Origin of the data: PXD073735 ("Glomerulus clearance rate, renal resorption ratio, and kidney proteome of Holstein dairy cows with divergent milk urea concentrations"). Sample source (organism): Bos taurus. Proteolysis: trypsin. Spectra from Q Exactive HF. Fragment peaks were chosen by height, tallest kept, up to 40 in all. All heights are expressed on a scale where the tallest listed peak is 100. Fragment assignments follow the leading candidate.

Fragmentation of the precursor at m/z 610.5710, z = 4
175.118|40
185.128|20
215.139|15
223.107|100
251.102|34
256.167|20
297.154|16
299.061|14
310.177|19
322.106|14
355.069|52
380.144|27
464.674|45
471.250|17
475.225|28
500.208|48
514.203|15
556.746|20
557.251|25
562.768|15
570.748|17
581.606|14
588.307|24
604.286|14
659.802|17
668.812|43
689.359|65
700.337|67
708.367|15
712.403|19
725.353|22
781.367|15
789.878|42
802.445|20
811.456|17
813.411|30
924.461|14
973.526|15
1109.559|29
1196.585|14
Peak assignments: y2 310.177, y6 700.337, y7 813.411, y8^2 471.250, y10 1109.559, y11 1196.585, b2 185.128, b3 256.167, b8 712.403, b9 811.456, y8-17 924.461, internal PAQ 297.154, internal SM(+15.99)S 322.106
Candidate peptides:
1. IAALQSAGVVVSM(+15.99)SPAQLGTTMYK (confidence 90%)
Modifications: oxidation on M13 | Monoisotopic mass: 2438.2549 Da | Precursor error: -0.0 ppm | Intensity explained: 27% | Cleavages seen: 10 of 23 | Protein's organism: Bos taurus